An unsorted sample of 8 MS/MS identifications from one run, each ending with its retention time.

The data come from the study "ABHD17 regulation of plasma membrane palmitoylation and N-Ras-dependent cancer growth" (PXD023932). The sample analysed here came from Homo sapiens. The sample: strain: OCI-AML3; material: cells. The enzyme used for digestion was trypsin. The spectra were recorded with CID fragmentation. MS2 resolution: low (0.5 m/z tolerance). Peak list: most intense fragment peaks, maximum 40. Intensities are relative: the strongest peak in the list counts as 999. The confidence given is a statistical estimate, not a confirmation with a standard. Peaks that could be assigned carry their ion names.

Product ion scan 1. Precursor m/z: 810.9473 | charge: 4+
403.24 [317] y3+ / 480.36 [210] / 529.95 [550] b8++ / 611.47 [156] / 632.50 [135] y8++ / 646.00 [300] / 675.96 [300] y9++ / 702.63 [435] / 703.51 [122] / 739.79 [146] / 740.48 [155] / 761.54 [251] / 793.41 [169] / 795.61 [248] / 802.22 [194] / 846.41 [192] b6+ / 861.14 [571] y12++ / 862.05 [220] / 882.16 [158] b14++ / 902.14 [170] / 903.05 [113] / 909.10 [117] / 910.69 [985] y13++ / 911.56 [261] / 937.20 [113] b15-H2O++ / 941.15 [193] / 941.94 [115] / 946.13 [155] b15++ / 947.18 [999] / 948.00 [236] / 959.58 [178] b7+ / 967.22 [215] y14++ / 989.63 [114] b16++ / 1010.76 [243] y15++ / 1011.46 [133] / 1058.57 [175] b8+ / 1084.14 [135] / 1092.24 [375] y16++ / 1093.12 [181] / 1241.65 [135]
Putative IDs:
#1 (+229.16)-NGQGFILVYSLVNQQSFQDIK(+229.16)PMR | 0.99
Recorded at 157.8 min

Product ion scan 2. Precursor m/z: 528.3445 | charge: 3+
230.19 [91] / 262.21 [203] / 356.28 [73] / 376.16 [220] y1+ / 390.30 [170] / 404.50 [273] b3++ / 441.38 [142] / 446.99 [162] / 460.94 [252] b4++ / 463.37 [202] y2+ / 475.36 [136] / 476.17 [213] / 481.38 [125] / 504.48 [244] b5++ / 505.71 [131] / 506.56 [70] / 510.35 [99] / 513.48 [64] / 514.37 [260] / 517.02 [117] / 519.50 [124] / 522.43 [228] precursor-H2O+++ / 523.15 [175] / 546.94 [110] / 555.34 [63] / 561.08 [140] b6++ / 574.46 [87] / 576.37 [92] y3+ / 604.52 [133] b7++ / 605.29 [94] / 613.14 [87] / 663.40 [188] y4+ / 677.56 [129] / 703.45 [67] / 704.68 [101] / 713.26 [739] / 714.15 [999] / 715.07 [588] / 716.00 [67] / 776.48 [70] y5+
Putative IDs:
#1 (+229.16)-K(+229.16)GYLSLSK(+229.16) | 0.99
Recorded at 96.4 min

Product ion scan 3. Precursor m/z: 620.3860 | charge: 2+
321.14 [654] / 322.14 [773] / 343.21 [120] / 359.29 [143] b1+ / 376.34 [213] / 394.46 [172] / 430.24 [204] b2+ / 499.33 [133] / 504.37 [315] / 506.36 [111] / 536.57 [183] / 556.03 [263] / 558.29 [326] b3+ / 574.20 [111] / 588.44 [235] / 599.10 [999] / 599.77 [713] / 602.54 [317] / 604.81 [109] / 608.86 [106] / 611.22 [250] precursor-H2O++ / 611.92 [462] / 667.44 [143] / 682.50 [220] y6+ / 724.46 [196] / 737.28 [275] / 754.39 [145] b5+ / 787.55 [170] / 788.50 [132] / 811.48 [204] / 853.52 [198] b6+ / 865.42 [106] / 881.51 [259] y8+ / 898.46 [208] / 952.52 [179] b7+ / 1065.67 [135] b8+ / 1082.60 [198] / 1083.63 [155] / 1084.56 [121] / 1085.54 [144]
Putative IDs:
#1 (+229.16)-EAQPVVVIR | 0.99
Recorded at 89.2 min

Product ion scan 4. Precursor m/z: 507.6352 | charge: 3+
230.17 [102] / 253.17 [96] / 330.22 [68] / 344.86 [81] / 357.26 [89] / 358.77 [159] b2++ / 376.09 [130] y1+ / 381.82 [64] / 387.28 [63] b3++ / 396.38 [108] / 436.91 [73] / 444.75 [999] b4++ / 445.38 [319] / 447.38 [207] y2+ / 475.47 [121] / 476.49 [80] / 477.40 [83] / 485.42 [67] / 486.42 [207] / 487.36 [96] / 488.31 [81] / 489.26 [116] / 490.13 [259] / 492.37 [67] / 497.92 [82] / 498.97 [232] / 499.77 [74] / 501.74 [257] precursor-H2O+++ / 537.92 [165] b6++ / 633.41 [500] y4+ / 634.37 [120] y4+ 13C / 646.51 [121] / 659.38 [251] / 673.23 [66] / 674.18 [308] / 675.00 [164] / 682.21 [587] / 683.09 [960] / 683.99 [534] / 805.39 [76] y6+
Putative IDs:
#1 (+229.16)-K(+229.16)EGDGEAK(+229.16) | 0.99
Recorded at 35.1 min

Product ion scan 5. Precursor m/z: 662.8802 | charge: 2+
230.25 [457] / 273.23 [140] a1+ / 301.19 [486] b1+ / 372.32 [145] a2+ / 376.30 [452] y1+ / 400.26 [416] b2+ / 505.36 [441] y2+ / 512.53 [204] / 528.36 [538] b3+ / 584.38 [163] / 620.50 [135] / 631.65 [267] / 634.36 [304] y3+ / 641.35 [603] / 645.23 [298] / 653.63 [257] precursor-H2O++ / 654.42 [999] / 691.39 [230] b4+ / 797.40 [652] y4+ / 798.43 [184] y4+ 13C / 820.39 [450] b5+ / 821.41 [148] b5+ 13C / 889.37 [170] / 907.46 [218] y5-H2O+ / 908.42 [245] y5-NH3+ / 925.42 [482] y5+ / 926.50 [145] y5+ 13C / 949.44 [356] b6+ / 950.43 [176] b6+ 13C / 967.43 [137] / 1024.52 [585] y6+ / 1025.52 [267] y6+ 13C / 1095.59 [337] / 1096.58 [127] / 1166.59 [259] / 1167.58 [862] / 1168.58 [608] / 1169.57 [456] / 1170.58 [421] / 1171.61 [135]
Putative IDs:
#1 (+229.16)-AVQYEEK(+229.16) | 0.99
Recorded at 72.4 min

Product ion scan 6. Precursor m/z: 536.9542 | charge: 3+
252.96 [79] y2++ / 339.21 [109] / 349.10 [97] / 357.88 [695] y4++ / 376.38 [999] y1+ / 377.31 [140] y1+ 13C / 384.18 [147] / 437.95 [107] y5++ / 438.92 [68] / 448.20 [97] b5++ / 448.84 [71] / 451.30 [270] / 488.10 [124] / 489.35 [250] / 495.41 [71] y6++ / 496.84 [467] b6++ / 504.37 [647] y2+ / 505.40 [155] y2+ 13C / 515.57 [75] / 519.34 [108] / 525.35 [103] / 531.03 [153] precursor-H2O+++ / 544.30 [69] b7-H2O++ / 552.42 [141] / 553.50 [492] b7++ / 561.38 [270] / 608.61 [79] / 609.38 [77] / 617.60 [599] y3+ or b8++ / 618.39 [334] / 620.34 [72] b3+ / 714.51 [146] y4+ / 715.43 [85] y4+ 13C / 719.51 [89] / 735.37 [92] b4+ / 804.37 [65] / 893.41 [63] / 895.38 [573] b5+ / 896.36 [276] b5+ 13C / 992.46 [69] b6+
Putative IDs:
#1 (+229.16)-DFQDC(+57.02)PLQK(+229.16) | 0.99
Recorded at 93.1 min

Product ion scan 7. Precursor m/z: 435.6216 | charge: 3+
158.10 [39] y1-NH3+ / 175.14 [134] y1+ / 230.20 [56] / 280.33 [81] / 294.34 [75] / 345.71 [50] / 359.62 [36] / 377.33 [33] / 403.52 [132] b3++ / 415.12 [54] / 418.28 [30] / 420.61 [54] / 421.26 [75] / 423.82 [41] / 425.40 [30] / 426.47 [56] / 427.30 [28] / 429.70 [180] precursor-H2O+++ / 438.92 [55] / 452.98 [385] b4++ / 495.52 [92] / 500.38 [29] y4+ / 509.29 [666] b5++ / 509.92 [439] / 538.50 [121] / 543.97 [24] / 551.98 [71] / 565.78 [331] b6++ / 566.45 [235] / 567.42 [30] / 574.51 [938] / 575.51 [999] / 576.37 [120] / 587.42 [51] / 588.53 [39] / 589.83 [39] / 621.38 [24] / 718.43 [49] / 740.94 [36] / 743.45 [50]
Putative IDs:
#1 (+229.16)-K(+229.16)MSVLLR | 0.99
Recorded at 96.3 min

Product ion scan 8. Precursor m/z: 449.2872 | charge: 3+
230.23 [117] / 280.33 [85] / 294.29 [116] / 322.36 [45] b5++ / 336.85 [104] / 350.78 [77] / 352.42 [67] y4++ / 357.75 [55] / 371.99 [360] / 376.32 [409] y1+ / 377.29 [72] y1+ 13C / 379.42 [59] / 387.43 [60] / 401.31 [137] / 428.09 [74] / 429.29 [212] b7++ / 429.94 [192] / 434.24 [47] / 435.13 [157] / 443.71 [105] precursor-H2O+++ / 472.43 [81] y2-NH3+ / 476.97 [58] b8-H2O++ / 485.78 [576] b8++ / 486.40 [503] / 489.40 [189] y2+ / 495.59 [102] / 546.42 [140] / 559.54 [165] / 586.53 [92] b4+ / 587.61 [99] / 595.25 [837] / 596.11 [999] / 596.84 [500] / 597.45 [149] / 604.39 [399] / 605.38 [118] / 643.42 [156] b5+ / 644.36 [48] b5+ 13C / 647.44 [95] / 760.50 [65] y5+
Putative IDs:
#1 (+229.16)-EAVGGITIK(+229.16) | 0.85
#2 (+229.16)-VINSVDIK(+229.16) | 0.10
Another sequence also explains some of the peaks.
Recorded at 86.8 min